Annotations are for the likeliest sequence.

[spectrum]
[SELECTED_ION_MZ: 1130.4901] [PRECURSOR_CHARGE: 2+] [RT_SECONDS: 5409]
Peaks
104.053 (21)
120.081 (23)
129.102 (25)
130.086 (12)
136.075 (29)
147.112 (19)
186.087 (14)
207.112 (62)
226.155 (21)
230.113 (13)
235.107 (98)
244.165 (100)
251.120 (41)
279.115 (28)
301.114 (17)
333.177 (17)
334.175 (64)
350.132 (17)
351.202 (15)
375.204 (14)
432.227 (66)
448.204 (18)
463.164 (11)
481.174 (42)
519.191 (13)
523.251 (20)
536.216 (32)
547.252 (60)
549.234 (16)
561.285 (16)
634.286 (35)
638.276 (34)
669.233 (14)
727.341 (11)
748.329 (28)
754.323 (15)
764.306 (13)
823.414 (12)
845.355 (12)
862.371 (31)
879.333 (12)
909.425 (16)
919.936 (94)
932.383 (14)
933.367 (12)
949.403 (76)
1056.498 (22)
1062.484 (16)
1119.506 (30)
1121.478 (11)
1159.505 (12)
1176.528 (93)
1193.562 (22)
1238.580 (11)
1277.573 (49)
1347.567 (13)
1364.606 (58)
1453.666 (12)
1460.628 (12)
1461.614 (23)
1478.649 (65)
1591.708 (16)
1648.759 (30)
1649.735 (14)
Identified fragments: 147.112 (y1 +K) | 244.165 (y2 +P) | 375.204 (y3 +M) | 432.227 (y4 +G) | 547.252 (y5 +N[Deamidated]) | 634.286 (y6 +S) | 748.329 (y7 +N) | 862.371 (y8 +N) | 949.403 (y9 +S) | 1062.484 (y10 +L) | 1119.506 (y11 +G) | 1176.528 (y12 +G) | 1277.573 (y13 +T) | 1364.606 (y14 +S) | 1478.649 (y15 +N) | 1648.759 (y17 +GL) | 279.115 (b2 +MF) | 481.174 (b4 +SD) | 669.233 (b6 +MG) | 129.102 (y1-H2O) | 130.086 (y1-NH3) | 226.155 (y2-H2O) | 932.383 (y9-NH3) | 1159.505 (y12-NH3) | 1460.628 (y15-H2O) | 1461.614 (y15-NH3) | 463.164 (b4-H2O) | 764.306 (b7-H2O) | 879.333 (b8-NH3) | 251.120 (a2) | 1121.478 (parent-H2O++) | 207.112 (int FS-CO) | 235.107 (int FS) | 350.132 (int FSD) | 104.053 (imm. M) | 120.081 (imm. F)
Proposed sequence: MFSDMGLNSTGGLSNNSN[Deamidated]GMPK (0.99)
Modified residues: deamidation on N18
Elemental formula: C91H146N26O35S3
Calculated mass: 2258.9606 Da
Explained intensity: 68%
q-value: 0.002
Protein: Dihydropteroate synthase (GXM18_01145, A0ABX6J5X4)

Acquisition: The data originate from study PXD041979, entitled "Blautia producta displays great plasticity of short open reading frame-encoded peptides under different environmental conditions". In terms of species, the sample is from Blautia producta ATCC 27340 = DSM 2950. Experimental condition: strain: DSM 2950; genome: CP039126; material: cells; time: exponential phase; medium: YCFA; extract: low-molecular-weight fraction, basic depletion (ACN/TEAB). Protein cleavage by trypsin. Fragmentation was done with HCD.